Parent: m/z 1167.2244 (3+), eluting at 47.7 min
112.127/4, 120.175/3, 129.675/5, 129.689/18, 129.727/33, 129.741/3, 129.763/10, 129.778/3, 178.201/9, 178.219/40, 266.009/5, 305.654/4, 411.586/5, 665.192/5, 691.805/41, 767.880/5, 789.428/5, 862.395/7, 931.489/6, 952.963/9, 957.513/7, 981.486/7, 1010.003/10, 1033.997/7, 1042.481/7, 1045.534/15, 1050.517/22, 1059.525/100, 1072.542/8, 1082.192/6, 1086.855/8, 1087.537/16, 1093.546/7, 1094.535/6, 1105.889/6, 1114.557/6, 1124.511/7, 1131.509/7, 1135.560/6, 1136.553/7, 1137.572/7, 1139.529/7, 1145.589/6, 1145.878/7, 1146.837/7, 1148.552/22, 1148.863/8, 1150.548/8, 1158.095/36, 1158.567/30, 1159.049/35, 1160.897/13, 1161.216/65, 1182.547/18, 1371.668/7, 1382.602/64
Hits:
#1 EQPLKGEIESYLM[Oxidation]ELQGGVPSSSQDSQASSSSK (60%)
Precursor neutral mass: 3498.651 Da
Annotated peaks:
- y14++, 691.81
- b13++, 767.88
- y18++, 862.40
- b16++, 952.96
- b17++, 981.49
- b18++, 1010.00
- b19-H2O++, 1050.52
- b19++, 1059.53
- b10-H2O, 1093.55
- b10-NH3, 1094.54
- p-CH4SO+++, 1145.88
- p-H2O+++, 1161.22
- y14, 1382.60

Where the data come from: Experimental condition: run type: standard; material: synthetic tryptic peptide pool. Fragmentation was carried out by HCD, with Orbitrap Fusion ETD as the instrument. These are synthetic peptides, not a digest.